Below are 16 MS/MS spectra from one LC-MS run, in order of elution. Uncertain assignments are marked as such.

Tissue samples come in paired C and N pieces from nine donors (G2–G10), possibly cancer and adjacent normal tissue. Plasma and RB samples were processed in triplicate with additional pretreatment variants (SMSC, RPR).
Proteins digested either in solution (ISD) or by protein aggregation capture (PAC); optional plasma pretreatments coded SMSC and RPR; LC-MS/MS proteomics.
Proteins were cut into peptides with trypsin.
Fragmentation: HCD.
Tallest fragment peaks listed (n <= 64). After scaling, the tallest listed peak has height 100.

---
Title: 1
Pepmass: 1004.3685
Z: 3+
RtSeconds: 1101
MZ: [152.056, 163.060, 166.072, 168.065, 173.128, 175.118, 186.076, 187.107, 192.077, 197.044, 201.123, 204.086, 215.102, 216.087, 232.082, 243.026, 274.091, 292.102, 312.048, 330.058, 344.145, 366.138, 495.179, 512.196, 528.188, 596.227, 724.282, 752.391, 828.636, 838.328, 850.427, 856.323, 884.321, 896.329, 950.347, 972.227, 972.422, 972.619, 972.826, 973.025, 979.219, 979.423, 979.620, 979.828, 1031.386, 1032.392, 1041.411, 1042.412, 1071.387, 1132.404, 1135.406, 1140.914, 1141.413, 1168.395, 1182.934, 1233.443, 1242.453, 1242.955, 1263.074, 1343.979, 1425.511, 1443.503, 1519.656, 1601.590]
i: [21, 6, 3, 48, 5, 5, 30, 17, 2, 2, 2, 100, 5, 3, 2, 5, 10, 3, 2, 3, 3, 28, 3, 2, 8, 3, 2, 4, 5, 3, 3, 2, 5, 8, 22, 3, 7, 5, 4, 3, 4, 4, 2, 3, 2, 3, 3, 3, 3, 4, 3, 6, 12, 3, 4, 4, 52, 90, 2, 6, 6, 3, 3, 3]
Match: DVEC[Carbamidomethyl]GEGHFC[Carbamidomethyl]HDNQTC[Carbamidomethyl]C[Carbamidomethyl]R carrying about 730 Da of N-glycan of unsettled composition
Assignment confidence: fairly confident, 90%
Precursor neutral mass: 3010.084 Da
Peak annotations:
- y1, 175.118
- y3, 495.179
- y4, 596.227
- y5, 724.282
- y6, 838.328
- b2, 215.102
- b3, 344.145
- b8, 884.321
- b9, 1031.386
- b12, 1443.503
- a2, 187.107
- a8, 856.323
- ox HexNAc-2H2O, 168.065
- ox HexNAc-H2O, 186.076
- ox HexNAc, 204.086
- ox HexHexNAc, 366.138
- ox Hex2HexNAc, 528.188
- Y1+++, 828.636
- Y2+++, 896.329
- Y3+++, 950.347
- Y0++, 1140.914
- Y1++, 1242.453
- b9 isotope, 1032.392
- Y0++ isotope, 1141.413
- Y1++ isotope, 1242.955

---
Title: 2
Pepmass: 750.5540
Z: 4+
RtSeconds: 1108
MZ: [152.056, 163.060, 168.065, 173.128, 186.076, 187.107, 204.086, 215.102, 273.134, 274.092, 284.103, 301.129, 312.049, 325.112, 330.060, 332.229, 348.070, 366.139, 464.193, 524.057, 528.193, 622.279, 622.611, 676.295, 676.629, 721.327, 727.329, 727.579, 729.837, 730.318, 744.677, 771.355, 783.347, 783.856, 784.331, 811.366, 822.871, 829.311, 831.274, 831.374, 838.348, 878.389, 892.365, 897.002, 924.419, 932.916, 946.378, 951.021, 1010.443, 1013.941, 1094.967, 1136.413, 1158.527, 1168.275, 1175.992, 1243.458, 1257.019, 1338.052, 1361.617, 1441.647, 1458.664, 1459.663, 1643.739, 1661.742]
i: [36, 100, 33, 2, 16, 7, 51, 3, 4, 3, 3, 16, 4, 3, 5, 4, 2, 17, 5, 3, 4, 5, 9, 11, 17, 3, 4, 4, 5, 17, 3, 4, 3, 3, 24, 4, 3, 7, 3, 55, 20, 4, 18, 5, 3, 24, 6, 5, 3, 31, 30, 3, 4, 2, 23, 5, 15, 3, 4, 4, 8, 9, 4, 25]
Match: YHYN[Glycan:HexNAc2Hex7]GTFEDGKK
Assignment confidence: fairly confident, 90%
Cleavages seen: 3 of 11
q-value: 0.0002
Precursor neutral mass: 2998.187 Da
Residues whose order the peaks leave open: Y1-H2, N4-D9, G10-K12
Peak annotations:
- y3, 332.229
- y10, 1158.527
- b2, 301.129
- b3, 464.193
- a2, 273.134
- ox HexNAc-2H2O, 168.065
- ox HexNAc-H2O, 186.076
- ox HexNAc, 204.086
- ox HexHexNAc, 366.139
- ox Hex2HexNAc, 528.193
- Y2+++, 622.279
- Y3+++, 676.295
- Y0++, 729.837
- Y4+++, 730.318
- Y5+++, 784.331
- Y1++, 831.374
- Y2++, 932.916
- Y3++, 1013.941
- Y4++, 1094.967
- Y5++, 1175.992
- Y0, 1458.664
- Y1, 1661.742
- Y2+++ isotope, 622.611
- Y3+++ isotope, 676.629
- Y0 isotope, 1459.663

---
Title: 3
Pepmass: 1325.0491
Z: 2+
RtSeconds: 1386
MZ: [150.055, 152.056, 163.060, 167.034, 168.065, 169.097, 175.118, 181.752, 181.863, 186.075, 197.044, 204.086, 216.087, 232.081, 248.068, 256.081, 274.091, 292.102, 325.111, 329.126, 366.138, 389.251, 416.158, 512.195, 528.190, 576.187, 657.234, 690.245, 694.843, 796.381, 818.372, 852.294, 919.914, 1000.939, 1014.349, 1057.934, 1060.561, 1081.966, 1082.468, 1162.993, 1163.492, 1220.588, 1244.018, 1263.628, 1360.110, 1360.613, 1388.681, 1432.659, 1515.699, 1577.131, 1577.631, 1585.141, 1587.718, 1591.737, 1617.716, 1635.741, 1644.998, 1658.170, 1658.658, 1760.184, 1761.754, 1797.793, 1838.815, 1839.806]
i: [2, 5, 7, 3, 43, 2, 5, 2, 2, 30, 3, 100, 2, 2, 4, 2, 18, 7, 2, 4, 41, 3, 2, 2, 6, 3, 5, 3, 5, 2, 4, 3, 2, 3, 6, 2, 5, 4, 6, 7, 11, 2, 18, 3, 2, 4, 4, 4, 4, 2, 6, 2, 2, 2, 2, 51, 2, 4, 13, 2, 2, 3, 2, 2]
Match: SC[Carbamidomethyl]PAC[Carbamidomethyl]PGSNITIR carrying about 1216 Da of N-glycan of unsettled composition
Assignment confidence: fairly confident, 90%
Precursor neutral mass: 2648.084 Da
Peak annotations:
- y1, 175.118
- y3, 389.251
- b2, 248.068
- b4, 416.158
- b5, 576.187
- ox HexNAc-2H2O, 168.065
- ox HexNAc-H2O, 186.075
- ox HexNAc, 204.086
- ox HexHexNAc, 366.138
- ox Hex2HexNAc, 528.190
- Y1++, 818.372
- Y2++, 919.914
- Y3++, 1000.939
- Y4++, 1081.966
- Y5++, 1162.993
- Y0, 1432.659
- Y1, 1635.741
- Y2, 1838.815
- internal-PA, 169.097
- internal-C[Carbamidomethyl]PA, 329.126
- Y4++ isotope, 1082.468
- Y5++ isotope, 1163.492
- Y2 isotope, 1839.806

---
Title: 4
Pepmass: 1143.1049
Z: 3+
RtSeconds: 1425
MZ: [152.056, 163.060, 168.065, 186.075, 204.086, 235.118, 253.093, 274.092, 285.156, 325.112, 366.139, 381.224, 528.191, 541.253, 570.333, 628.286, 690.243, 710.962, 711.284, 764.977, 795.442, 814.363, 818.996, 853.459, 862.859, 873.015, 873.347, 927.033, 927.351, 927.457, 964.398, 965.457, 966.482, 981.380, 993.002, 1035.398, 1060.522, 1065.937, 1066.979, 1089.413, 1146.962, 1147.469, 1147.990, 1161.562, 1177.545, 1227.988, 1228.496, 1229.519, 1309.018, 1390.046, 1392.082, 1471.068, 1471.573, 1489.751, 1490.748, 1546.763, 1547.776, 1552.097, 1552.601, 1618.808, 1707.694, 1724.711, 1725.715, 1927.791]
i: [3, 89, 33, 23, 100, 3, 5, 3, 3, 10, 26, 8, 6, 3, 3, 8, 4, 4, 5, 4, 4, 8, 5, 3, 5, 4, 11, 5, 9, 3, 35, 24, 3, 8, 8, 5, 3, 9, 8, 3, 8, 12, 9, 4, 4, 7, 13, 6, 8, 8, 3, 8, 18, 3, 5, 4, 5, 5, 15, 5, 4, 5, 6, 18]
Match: C[Carbamidomethyl]SGN[Glycan:HexNAc2Hex8]ESYLWSC[Carbamidomethyl]PHK
Assignment confidence: fairly confident, 90%
Cleavages seen: 6 of 13
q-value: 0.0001
Precursor neutral mass: 3426.293 Da
Residues whose order the peaks leave open: C1-E5, S6-Y7, P12-K14
Peak annotations:
- y3, 381.224
- y4, 541.253
- y5, 628.286
- y6, 814.363
- y7, 927.457
- y9, 1177.545
- ox HexNAc-2H2O, 168.065
- ox HexNAc-H2O, 186.075
- ox HexNAc, 204.086
- ox HexHexNAc, 366.139
- ox Hex2HexNAc, 528.191
- Y2+++, 710.962
- Y3+++, 764.977
- Y4+++, 818.996
- Y0++, 862.859
- Y5+++, 873.015
- Y1++, 964.398
- Y2++, 1065.937
- Y3++, 1146.962
- Y4++, 1227.988
- Y5++, 1309.018
- Y0, 1724.711
- Y1, 1927.791
- internal-PH, 235.118
- Y5+++ isotope, 873.347
- Y3++ isotope, 1147.469
- Y4++ isotope, 1228.496
- Y0 isotope, 1725.715

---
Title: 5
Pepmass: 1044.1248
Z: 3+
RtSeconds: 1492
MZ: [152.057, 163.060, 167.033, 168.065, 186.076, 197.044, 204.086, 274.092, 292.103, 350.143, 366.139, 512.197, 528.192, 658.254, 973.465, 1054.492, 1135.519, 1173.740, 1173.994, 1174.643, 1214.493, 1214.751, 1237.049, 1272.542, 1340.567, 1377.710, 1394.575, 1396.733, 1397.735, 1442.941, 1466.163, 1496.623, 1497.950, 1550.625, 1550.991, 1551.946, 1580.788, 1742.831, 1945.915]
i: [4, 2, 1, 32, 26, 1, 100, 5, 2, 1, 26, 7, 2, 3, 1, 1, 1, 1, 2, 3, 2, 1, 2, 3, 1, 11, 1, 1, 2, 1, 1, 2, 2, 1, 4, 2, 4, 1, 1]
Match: unidentified
Precursor neutral mass: 3129.353 Da

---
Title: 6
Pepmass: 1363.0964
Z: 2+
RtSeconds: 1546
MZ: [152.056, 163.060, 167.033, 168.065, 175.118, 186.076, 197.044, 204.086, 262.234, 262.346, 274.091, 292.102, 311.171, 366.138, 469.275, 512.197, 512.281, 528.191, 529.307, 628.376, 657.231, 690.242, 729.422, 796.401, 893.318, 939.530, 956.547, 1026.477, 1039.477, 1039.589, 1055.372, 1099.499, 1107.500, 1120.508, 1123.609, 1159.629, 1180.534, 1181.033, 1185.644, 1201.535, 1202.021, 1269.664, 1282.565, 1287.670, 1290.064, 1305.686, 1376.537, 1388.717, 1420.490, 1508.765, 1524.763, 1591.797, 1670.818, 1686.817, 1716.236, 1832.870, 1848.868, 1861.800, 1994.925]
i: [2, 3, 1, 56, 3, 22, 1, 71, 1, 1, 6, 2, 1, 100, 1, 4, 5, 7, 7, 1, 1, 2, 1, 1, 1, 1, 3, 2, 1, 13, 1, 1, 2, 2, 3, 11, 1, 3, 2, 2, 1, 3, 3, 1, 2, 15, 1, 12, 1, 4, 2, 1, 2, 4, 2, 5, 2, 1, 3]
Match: NLTVPGSLR with an N-glycan of about 1769 Da, composition not settled
Assignment confidence: fairly confident, 90%
Precursor neutral mass: 2724.178 Da
Peak annotations:
- y1, 175.118
- y5, 529.307
- y6, 628.376
- y7, 729.422
- y5-NH3, 512.281
- b3-H2O, 311.171
- ox HexNAc-2H2O, 168.065
- ox HexNAc-H2O, 186.076
- ox HexNAc, 204.086
- ox HexHexNAc, 366.138
- ox HexHexNAcFuc, 512.197
- ox Hex2HexNAc, 528.191
- Y0, 956.547
- Y1, 1159.629
- Y1+Fuc, 1305.686
- Y2+Fuc, 1508.765
- Y3, 1524.763
- Y4, 1686.817
- Y5, 1848.868

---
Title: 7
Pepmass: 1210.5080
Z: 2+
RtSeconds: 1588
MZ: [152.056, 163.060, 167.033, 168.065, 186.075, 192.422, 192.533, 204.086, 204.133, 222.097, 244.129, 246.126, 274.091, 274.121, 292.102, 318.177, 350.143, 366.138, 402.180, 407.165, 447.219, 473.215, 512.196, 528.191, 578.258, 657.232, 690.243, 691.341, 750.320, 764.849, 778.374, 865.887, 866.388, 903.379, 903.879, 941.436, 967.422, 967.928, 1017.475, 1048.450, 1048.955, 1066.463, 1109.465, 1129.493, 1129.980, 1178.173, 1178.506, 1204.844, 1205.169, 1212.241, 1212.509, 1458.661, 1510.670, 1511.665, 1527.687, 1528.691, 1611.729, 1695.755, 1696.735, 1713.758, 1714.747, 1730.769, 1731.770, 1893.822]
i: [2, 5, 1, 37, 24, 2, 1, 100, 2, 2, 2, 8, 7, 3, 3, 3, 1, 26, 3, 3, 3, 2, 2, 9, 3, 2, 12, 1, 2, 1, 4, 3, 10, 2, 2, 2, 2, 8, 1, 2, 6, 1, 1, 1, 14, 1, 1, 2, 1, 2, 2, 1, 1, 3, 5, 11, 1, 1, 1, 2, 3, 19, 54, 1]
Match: C[Carbamidomethyl]IQANYSLMENGK carrying about 892 Da of N-glycan of unsettled composition
Assignment confidence: fairly confident, 90%
Precursor neutral mass: 2419.001 Da
Peak annotations:
- y2, 204.133
- y3, 318.177
- y4, 447.219
- y5, 578.258
- y6, 691.341
- y7, 778.374
- y8, 941.436
- b2, 274.121
- b3, 402.180
- b4, 473.215
- b6, 750.320
- a2, 246.126
- ox HexNAc-2H2O, 168.065
- ox HexNAc-H2O, 186.075
- ox HexNAc, 204.086
- ox HexHexNAc, 366.138
- ox Hex2HexNAc, 528.191
- Y1++, 865.887
- Y2++, 967.422
- Y3++, 1048.450
- Y0, 1527.687
- Y1, 1730.769

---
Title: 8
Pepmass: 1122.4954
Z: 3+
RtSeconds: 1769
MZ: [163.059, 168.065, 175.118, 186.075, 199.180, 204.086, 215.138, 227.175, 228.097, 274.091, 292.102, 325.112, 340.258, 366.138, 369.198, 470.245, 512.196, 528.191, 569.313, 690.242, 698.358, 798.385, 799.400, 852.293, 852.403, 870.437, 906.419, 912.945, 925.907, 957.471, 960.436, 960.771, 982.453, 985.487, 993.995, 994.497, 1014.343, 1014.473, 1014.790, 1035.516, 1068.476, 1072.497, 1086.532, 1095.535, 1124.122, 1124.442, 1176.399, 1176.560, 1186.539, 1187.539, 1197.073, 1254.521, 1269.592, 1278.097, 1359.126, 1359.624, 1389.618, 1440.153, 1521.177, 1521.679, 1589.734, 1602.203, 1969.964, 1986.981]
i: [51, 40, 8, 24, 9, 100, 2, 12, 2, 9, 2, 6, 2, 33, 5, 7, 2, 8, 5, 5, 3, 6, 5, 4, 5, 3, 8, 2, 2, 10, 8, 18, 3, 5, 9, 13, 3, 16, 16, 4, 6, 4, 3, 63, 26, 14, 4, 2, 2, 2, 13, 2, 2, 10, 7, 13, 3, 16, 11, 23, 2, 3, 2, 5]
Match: ILLTC[Carbamidomethyl]SLNDSATEVTGHR carrying about 1378 Da of N-glycan of unsettled composition
Assignment confidence: fairly confident, 90%
Precursor neutral mass: 3364.464 Da
Peak annotations:
- y1, 175.118
- y3, 369.198
- y4, 470.245
- y5, 569.313
- y6, 698.358
- y7, 799.400
- y8, 870.437
- y9, 957.471
- y10, 1072.497
- y11, 1186.539
- b2, 227.175
- b3, 340.258
- a2, 199.180
- ox HexNAc-2H2O, 168.065
- ox HexNAc-H2O, 186.075
- ox HexNAc, 204.086
- ox HexHexNAc, 366.138
- ox Hex2HexNAc, 528.191
- Y2+++, 798.385
- Y3+++, 852.403
- Y4+++, 906.419
- Y5+++, 960.436
- Y0++, 993.995
- Y1++, 1095.535
- Y2++, 1197.073
- Y3++, 1278.097
- Y4++, 1359.126
- Y5++, 1440.153
- Y0, 1986.981
- internal-LT, 215.138
- Y5+++ isotope, 960.771
- Y0++ isotope, 994.497
- y11 isotope, 1187.539
- Y4++ isotope, 1359.624

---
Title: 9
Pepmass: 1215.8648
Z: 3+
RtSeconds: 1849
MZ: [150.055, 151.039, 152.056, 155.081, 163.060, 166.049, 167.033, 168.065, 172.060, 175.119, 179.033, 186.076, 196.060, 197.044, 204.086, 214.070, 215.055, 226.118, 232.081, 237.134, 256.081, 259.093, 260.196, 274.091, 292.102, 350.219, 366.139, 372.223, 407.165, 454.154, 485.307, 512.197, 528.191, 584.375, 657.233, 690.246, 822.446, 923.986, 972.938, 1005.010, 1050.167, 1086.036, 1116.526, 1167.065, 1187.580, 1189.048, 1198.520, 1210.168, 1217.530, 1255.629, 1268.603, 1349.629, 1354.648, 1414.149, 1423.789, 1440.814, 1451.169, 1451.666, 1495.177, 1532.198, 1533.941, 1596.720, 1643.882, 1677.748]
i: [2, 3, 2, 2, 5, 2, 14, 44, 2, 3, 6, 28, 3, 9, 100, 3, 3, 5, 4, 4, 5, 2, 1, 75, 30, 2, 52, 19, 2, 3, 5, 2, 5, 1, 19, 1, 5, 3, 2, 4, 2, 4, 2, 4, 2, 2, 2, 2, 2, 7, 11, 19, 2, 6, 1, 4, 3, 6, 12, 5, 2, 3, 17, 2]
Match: VHINTTSDSILLK carrying about 2205 Da of N-glycan of unsettled composition
Assignment confidence: fairly confident, 90%
Precursor neutral mass: 3644.573 Da
Peak annotations:
- y2, 260.196
- b2, 237.134
- b3, 350.219
- ox HexNAc-2H2O, 168.065
- ox HexNAc-H2O, 186.076
- ox HexNAc, 204.086
- ox NeuAc-H2O, 274.091
- ox NeuAc, 292.102
- ox HexHexNAc, 366.139
- ox Hex2HexNAc, 528.191
- ox HexHexNAcNeuAc, 657.233
- Y1++, 822.446
- Y2++, 923.986
- Y3++, 1005.010
- Y4++, 1086.036
- Y5++, 1167.065
- Y0, 1440.814
- Y1, 1643.882

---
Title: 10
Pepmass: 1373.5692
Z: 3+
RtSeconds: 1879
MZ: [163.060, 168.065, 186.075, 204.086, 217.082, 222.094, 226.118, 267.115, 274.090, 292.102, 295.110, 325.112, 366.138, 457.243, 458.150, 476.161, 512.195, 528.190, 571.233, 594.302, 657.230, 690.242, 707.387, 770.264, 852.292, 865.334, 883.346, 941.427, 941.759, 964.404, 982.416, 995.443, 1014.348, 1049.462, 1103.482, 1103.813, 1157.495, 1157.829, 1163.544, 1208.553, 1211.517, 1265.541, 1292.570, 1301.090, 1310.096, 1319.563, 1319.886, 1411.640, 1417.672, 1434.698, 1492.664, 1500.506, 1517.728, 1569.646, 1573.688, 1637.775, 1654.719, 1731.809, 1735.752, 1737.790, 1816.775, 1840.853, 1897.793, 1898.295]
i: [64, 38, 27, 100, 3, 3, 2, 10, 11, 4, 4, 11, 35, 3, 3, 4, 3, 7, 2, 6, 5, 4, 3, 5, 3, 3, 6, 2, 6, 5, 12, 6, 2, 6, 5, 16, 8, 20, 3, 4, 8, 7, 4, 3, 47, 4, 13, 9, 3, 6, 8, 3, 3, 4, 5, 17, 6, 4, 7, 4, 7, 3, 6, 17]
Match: MYSEGSDIVPQSNETALHYFK plus an N-glycan near 1703 Da; its composition is open
Assignment confidence: fairly confident, 90%
Precursor neutral mass: 4117.686 Da
Peak annotations:
- y3, 457.243
- y4, 594.302
- y5, 707.387
- y12, 1434.698
- b2, 295.110
- b7, 770.264
- b8, 883.346
- b9, 982.416
- y12-NH3, 1417.672
- b8-H2O, 865.334
- b9-H2O, 964.404
- a2, 267.115
- ox HexNAc-2H2O, 168.065
- ox HexNAc-H2O, 186.075
- ox HexNAc, 204.086
- ox HexHexNAc, 366.138
- ox Hex2HexNAc, 528.190
- Y2+++, 941.427
- Y3+++, 995.443
- Y4+++, 1049.462
- Y5+++, 1103.482
- Y0++, 1208.553
- Y1++, 1310.096
- Y2++, 1411.640
- Y3++, 1492.664
- Y4++, 1573.688
- Y5++, 1654.719
- internal-SE, 217.082
- internal-PQ, 226.118
- Y2+++ isotope, 941.759
- Y5+++ isotope, 1103.813

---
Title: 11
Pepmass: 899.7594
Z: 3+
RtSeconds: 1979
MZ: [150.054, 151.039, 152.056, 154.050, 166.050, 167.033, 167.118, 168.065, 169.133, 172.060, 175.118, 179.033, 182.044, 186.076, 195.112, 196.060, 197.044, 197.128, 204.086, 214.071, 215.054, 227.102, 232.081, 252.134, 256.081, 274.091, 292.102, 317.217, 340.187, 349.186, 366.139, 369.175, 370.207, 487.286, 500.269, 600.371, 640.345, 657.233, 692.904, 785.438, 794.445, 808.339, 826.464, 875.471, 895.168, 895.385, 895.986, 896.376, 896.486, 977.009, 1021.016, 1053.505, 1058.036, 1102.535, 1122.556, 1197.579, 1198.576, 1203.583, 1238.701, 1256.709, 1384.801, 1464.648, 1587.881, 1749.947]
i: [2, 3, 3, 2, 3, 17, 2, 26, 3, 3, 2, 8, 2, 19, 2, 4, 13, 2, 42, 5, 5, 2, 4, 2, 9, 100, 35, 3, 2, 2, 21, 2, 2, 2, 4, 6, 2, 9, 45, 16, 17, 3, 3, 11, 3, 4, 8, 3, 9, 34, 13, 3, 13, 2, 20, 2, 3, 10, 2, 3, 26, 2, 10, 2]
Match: KSATVIPEIEGIK with O-linked sugar of composition HexNAc2Hex2NeuAc2 (+1312.455 Da); the site is not settled
Assignment confidence: fairly confident, 90%
Precursor neutral mass: 2696.256 Da
Peak annotations:
- y3, 317.217
- y7, 785.438
- y12, 1256.709
- b5, 487.286
- b6, 600.371
- b8, 826.464
- b12, 1238.701
- b4-H2O, 370.207
- ox HexNAc-2H2O, 168.065
- ox HexNAc-H2O, 186.076
- ox HexNAc, 204.086
- ox NeuAc-H2O, 274.091
- ox NeuAc, 292.102
- ox HexHexNAc, 366.139
- ox HexHexNAcNeuAc, 657.233
- Y0++, 692.904
- Y1++, 794.445
- Y0, 1384.801
- Y1, 1587.881
- internal-PE, 227.102
- internal-IPE, 340.187

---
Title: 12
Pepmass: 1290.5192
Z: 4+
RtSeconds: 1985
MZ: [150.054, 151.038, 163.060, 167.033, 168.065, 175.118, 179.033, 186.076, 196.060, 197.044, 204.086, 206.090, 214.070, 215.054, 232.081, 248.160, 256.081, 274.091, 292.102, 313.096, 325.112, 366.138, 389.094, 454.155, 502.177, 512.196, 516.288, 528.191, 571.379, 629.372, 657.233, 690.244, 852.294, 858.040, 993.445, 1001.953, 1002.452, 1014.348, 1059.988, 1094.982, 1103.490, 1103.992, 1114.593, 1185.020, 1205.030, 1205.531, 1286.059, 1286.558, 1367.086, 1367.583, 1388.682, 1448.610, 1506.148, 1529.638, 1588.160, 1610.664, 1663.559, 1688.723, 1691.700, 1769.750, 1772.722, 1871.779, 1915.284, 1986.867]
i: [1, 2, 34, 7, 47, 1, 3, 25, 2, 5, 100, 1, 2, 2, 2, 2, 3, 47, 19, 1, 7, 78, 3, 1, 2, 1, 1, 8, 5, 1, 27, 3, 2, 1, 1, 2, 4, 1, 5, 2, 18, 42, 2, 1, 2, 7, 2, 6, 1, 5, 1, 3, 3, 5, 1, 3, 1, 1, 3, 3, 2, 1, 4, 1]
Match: no peptide assigned
Precursor neutral mass: 5158.048 Da

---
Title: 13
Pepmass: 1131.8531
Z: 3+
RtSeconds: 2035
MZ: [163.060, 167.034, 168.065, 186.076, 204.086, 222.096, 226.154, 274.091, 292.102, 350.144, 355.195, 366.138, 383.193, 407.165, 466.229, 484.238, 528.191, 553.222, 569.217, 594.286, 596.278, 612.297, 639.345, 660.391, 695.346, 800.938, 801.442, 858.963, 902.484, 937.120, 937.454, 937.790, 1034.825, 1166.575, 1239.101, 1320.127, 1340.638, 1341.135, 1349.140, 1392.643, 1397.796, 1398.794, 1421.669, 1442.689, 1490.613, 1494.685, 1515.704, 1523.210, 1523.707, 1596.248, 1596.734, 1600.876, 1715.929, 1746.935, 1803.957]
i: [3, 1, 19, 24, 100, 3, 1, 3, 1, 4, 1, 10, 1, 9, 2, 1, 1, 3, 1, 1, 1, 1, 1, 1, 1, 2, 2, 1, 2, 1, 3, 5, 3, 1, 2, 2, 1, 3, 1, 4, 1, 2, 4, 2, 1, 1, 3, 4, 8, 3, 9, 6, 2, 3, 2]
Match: unassigned
Precursor neutral mass: 3392.537 Da

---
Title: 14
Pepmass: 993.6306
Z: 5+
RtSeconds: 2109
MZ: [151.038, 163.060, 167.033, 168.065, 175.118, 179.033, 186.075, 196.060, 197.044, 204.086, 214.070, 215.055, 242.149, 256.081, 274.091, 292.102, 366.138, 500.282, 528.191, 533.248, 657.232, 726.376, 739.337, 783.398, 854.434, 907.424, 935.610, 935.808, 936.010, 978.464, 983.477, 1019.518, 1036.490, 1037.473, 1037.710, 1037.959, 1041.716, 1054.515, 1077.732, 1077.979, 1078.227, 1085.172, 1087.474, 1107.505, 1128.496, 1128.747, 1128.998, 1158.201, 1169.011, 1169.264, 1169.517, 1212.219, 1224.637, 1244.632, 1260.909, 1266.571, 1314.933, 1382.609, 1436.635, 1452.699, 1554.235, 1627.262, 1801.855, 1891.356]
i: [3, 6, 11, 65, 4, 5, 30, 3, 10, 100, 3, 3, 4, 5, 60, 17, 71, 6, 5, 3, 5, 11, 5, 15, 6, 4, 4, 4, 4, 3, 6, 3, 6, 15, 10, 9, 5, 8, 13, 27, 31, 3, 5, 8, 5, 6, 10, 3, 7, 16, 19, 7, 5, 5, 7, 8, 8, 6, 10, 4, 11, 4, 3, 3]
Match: IQGEEIVFHDLN[Glycan:HexNAc4Hex5Fuc1NeuAc1]LTAHGISHC[Carbamidomethyl]PTC[Carbamidomethyl]R
Assignment confidence: fairly confident, 90%
Cleavages seen: 4 of 24
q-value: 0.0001
Precursor neutral mass: 4963.117 Da
Residues whose order the peaks leave open: I1-Q2, G3-H16, G17-C21, P22-C24
Peak annotations:
- y1, 175.118
- y4, 533.248
- y9, 1087.474
- b2, 242.149
- ox HexNAc-2H2O, 168.065
- ox HexNAc-H2O, 186.075
- ox HexNAc, 204.086
- ox NeuAc-H2O, 274.091
- ox NeuAc, 292.102
- ox HexHexNAc, 366.138
- ox Hex2HexNAc, 528.191
- ox HexHexNAcNeuAc, 657.232
- Y1+Fuc+++, 1085.172
- Y3+++, 1158.201
- Y4+++, 1212.219
- Y0++, 1452.699
- Y1++, 1554.235
- Y1+Fuc++, 1627.262

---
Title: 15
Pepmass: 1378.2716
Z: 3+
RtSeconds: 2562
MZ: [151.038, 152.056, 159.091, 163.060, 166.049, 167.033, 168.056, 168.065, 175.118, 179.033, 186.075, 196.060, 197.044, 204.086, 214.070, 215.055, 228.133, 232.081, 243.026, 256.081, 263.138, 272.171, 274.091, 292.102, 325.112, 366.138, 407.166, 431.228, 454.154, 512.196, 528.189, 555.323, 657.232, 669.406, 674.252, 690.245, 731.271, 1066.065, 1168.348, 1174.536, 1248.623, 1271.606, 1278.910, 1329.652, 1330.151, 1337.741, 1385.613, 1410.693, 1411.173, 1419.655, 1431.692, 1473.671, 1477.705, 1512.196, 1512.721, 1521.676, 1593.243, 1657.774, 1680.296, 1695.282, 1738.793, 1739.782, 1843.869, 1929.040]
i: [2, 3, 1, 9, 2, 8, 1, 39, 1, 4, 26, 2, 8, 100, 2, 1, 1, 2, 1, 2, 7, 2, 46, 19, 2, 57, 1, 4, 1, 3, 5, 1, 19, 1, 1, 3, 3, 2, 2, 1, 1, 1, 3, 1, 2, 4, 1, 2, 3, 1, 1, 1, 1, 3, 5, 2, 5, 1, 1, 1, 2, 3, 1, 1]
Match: LNYSLPTGQWVGVQLPR with an N-glycan of about 2205 Da, composition not settled
Assignment confidence: fairly confident, 90%
Precursor neutral mass: 4131.793 Da
Peak annotations:
- y1, 175.118
- y2, 272.171
- y6, 669.406
- y12, 1337.741
- b2, 228.133
- ox HexNAc-2H2O, 168.065
- ox HexNAc-H2O, 186.075
- ox HexNAc, 204.086
- ox NeuAc-H2O, 274.091
- ox NeuAc, 292.102
- ox HexHexNAc, 366.138
- ox Hex2HexNAc, 528.189
- ox HexHexNAcNeuAc, 657.232
- Y1++, 1066.065
- Y3++, 1248.623
- Y4++, 1329.652
- Y5++, 1410.693
- immonium W, 159.091
- Y4++ isotope, 1330.151

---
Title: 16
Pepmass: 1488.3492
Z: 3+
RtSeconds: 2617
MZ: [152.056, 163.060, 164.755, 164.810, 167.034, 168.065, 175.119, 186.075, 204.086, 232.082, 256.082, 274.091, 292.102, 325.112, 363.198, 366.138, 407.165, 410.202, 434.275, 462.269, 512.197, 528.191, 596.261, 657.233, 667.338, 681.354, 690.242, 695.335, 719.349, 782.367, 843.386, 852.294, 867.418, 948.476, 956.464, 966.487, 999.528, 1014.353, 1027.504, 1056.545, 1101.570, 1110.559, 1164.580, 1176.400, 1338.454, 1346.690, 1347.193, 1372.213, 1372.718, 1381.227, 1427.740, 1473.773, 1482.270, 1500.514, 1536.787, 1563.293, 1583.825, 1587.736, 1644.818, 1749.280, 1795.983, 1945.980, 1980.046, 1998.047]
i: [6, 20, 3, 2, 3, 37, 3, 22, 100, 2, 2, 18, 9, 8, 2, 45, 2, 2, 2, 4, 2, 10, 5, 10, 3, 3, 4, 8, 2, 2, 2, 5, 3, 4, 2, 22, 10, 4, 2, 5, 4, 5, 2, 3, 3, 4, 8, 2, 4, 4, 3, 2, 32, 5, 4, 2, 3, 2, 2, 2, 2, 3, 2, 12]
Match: no confident match
Precursor neutral mass: 4462.026 Da